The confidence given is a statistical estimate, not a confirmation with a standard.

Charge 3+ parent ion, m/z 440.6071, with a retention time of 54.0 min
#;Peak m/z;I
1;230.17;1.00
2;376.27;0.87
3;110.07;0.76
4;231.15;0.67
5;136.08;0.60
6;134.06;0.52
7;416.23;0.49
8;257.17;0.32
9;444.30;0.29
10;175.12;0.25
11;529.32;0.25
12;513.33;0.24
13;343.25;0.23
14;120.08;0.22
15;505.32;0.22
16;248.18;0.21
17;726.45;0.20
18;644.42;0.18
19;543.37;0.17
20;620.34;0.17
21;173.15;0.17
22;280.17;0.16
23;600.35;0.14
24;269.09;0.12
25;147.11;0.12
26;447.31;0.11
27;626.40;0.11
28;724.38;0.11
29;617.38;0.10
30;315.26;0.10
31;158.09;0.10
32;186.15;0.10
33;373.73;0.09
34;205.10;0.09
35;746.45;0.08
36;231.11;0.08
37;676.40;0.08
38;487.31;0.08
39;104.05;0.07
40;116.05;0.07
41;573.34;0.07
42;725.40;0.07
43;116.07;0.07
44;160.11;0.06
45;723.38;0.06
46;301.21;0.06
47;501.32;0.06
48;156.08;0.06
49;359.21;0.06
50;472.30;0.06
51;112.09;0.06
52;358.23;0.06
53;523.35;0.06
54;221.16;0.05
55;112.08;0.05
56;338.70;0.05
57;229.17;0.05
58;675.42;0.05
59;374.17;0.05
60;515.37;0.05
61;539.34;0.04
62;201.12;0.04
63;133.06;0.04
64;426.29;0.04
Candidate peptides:
- [TMT6plex]-LTVTYHK[TMT6plex] 99%
Intensity explained: 45%
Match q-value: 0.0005
Protein match: Maltase-glucoamylase (MGAM, A0ABI0NWJ5)
Residues: 1012-1018
Species: Bos taurus
Precursor neutral mass: 1318.799 Da
Residues whose order the peaks leave open: none
Interpreted peaks:
- imm. H, 110.07
- imm. Y, 136.08
- intact tag, 230.17
- y2(2+), 257.17
- a1, 315.26
- y3(2+), 338.70
- b1, 343.25
- y1, 376.27
- b2-H2O, 426.29
- b2, 444.30
- y2, 513.33
- a3, 515.37
- b3, 543.37
- b4-H2O, 626.40
- b4, 644.42
- y3, 676.40

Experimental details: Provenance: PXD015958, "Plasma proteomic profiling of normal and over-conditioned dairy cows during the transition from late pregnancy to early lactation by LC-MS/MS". The sample was prepared from Bos taurus. Sample details: strain: Holstein; material: blood plasma. Enzymatic digestion was performed using trypsin. Mass spectrometer used: Q Exactive Plus.